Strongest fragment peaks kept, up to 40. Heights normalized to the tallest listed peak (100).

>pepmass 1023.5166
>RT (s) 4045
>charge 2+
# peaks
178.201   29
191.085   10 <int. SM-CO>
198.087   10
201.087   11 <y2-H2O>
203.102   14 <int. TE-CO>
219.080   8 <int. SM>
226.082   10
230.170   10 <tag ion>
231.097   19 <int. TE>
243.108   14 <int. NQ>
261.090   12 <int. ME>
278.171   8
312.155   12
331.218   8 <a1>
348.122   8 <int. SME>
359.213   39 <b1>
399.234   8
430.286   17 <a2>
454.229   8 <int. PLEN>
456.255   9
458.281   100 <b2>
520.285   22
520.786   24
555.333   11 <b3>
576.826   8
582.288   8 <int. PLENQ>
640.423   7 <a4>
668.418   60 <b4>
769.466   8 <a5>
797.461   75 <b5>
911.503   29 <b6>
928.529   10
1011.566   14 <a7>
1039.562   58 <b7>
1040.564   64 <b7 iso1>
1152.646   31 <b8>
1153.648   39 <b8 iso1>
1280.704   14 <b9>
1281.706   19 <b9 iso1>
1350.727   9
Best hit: [TMT6plex]-EVPLENQLQSMEVTEA
Probability correct: 99%
Other candidates: -
PTMs: a TMT 6/10/11-plex tag on the N-terminus
Molecular formula: C84[13C]4H145N20[15N]O32S
Mass error: -0.2 ppm
Protein match: Serine--tRNA ligase, cytoplasmic (Sars1, P26638)
Location: 497-512
Species: Mus musculus
Residues whose order the peaks leave open: S10-A16

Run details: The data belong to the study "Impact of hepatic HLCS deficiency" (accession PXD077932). Taxon: Mus musculus. Recorded for this sample: run type: fraction series; material: liver; genotype: Hlcs floxed; time: 24 h fasted; tmt mix: eGFP-injected control and iCre-injected Hlcs liver knockout; fraction: 23. The protein sample was treated with trypsin for digestion. Instrument: Orbitrap Fusion Lumos (fragmentation by HCD).